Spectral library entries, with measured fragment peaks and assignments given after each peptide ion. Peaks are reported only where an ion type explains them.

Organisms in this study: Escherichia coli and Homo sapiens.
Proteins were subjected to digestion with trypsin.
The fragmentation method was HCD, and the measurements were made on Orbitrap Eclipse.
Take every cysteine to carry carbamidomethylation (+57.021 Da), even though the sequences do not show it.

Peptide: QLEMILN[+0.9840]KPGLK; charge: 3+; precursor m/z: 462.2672
102.0550:15 "immonium E"
104.0529:19 "immonium M"
129.1023:48 "y1-18"
130.0863:20 "y1-17"
147.1129:25 "y1"
155.0816:11 "internal PG"
159.1129:88 "y3^2"
214.1551:12 "a2"
224.1393:15 "b2-18"
225.1235:18 "b2-17"
233.0954:16 "internal EM-28"
261.0905:19 "internal EM"
268.1658:14 "internal PGL"
353.1822:27 "b3-18"
354.1663:25 "b3-17"
385.7430:23 "y7^2"
396.2610:13 "y4-18"
414.2712:100 "y4"
442.2852:15 "y8^2"
456.2646:21 "prec-18^3"
484.2226:49 "b4-18"
507.8056:11 "y9^2"
542.3661:32 "y5"
563.3226:17 "y10-18^2"
597.3063:27 "b5-18"
657.3932:58 "y6"
770.4772:62 "y7"
883.5612:18 "y8"
Reliability: 0.99

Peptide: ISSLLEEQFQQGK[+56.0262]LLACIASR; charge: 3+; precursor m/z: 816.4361
120.0806:32 "immonium F"
173.1283:37 "a2"
175.1188:19 "y1"
201.1233:39 "b2"
215.1391:10 "internal LE-28"
242.1497:16 "internal GK[+56.0262]"
243.1337:13 "internal LE"
262.1511:21 "y2"
270.1449:23 "b3-18"
288.1555:16 "b3"
333.1883:22 "y3"
345.1590:11 "internal LAC"
355.2342:14 "internal GK[+56.0262]L"
370.2087:9 "internal QGK[+56.0262]"
383.2289:11 "b4-18"
401.2396:20 "b4"
446.2725:18 "y4"
514.3237:8 "b5"
606.3027:49 "y5"
643.3679:9 "b6"
677.3407:99 "y6"
772.4073:9 "b7"
790.4245:100 "y7"
900.4671:11 "b8"
903.5081:87 "y8"
1029.5205:10 "b9-18"
1047.5348:9 "b9"
1087.6270:11 "y9"
1144.6515:46 "y10"
1175.5883:8 "b10"
1272.7069:19 "y11"
1303.6519:11 "b11"
Reliability: 0.90

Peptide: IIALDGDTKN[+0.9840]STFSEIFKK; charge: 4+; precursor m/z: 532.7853
120.0807:31 "immonium F"
129.1022:37 "y1-18"
130.0863:6 "y1-17"
147.1128:10 "y1"
157.1335:80 "internal IA-28"
185.1283:38 "internal IA"
199.1804:100 "a2"
217.0819:4 "internal DT"
227.1753:33 "b2"
229.1183:6 "internal LD"
230.1499:6 "internal TK"
275.2078:13 "y2"
276.1704:13 "internal FK"
288.0828:5 "internal DGD"
298.2125:10 "b3"
300.1554:7 "internal ALD"
376.2212:5 "y6^2"
389.1303:6 "internal DGDT"
422.2762:16 "y3"
477.5892:4 "y12^3"
535.3603:11 "y4"
573.2820:5 "y15^3"
610.9775:6 "y16^3"
634.6545:14 "y17^3"
664.4020:8 "y5"
665.3560:4 "y11^2"
715.8810:18 "y12^2"
751.4338:28 "y6"
801.9047:23 "y14^2"
850.4122:13 "y15-18^2"
859.4180:81 "y15^2"
898.5016:12 "y7"
915.9590:18 "y16^2"
951.4792:8 "y17^2"
999.5473:4 "y8"
1086.5795:12 "y9"
1201.6057:19 "y10"
Reliability: 0.98